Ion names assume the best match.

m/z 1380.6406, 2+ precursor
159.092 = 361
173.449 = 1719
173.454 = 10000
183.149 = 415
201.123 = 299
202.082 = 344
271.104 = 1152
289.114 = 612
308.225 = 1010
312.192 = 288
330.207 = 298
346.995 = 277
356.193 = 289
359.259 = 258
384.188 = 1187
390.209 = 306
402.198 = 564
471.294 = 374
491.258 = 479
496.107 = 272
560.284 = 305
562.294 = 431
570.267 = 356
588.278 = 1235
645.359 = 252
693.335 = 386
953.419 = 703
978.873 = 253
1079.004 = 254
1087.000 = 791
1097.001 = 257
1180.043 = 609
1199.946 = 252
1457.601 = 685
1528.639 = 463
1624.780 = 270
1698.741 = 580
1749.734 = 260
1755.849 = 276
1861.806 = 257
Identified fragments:
  159.092 imm W
  202.082 b2
  271.104 b3-H2O
  289.114 b3
  312.192 internal-PLT
  384.188 b4-H2O
  390.209 y4
  402.198 b4
  491.258 y5
  560.284 a5
  562.294 y6
  570.267 b5-H2O
  588.278 b5
  645.359 internal-PLTYGL
  693.335 y7
  953.419 y9
  1087.000 y20^2
  1180.043 y21^2
  1457.601 y13
  1528.639 y14
  1698.741 y16
  1861.806 y17
Ranked matches:
  SNSLWPLTYGLAC(+57.02)C(+57.02)AIEMMATGASR	confident
Calculated monoisotopic mass: 2759.2539 Da; Share of listed intensity explained: 42%; Backbone bonds with an ion: 13 of 24; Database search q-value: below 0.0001; Protein: NADH-quinone oxidoreductase subunit B (nuoB, A0AA86DX13); Precursor neutral mass: 2759.267 Da; Order taken from the database: S1-N2, P6-T8, G10-L11, C13-I16, E17-M18, G22-R25

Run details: The study's record names Sulfurospirillum multivorans and Sulfurospirillum cavolei NBRC 109482. The sample: material: cells; extract: crude extract, short SDS gel cleanup. Digestion was done with trypsin. Recorded with HCD fragmentation (instrument: Orbitrap Fusion).